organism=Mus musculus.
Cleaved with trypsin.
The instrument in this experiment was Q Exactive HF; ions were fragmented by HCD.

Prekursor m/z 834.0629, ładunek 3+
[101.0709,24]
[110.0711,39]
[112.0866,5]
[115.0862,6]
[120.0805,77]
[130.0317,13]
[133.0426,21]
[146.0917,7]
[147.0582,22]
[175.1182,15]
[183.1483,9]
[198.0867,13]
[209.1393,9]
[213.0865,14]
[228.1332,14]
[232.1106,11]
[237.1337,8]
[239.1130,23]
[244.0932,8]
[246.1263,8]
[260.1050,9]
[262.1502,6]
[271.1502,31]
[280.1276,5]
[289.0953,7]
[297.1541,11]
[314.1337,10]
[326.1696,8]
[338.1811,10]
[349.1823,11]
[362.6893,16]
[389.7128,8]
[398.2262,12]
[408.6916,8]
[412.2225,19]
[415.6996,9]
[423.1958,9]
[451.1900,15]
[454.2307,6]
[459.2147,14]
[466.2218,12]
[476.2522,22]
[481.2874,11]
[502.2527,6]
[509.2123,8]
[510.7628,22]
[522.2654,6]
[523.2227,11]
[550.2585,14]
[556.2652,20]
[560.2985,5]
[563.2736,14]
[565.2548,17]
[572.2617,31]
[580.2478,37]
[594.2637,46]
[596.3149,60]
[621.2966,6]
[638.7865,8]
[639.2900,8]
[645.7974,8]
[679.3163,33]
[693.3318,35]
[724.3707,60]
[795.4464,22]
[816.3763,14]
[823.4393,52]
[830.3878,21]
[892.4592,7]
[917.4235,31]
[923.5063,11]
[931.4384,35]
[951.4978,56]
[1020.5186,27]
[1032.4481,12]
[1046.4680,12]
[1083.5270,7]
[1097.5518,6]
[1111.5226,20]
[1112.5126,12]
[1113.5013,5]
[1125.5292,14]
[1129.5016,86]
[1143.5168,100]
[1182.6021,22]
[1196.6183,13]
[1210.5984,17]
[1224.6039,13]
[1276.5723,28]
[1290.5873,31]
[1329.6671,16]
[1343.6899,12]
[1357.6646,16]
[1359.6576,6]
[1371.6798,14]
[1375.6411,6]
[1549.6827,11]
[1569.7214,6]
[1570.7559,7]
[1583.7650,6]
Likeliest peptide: GGRPLDQVQC[Carbamidomethyl]VFPDTHVAC[Propionamide]SSR (90%)
Mods: carbamidomethylation on C10 and propionamide on C19; Chemical formula: C104H166N34O34S2; Bonds covered: 18 of 21; Measured neutral mass: 2499.167 Da; Order taken from the database: G1-R3, P4-L5
Assigned peaks: 101.07 immonium Q, 110.07 immonium H, 112.09 immonium R-NH3, 120.08 immonium F, 133.04 immonium C(cam), 175.12 y1, 209.14 int HV-CO, 213.09 int PD, 228.13 int QV, 232.11 int C[Carbamidomethyl]V-CO, 237.13 int HV, 239.11 int TH, 244.09 int DQ, 260.11 int C[Carbamidomethyl]V, 262.15 y2, 271.15 b3, 289.10 int QC[Carbamidomethyl], 314.13 int PDT, 326.17 int PLD, 338.18 int THV, 349.18 y3, 362.69 b7^2+, 412.22 b8^2+, 415.70 y7^2+, 451.19 int PDTH, 454.23 int PLDQ, 466.22 y8^2+, 476.25 b9^2+, 481.29 b5, 523.22 y4, 550.26 int PDTHV, 556.27 b10^2+, 572.26 y10^2+, 594.26 y5, 596.31 b6, 621.30 int PDTHVA, 645.80 y11^2+, 693.33 y6, 724.37 b7, 795.45 a8, 823.44 b8, 830.39 y7, 923.51 a9, 931.44 y8, 951.50 b9, 1046.47 y9, 1083.53 a10, 1111.52 b10, 1143.52 y10, 1182.60 a11, 1210.60 b11, 1290.59 y11, 1329.67 a12, 1357.66 b12, 1549.68 y13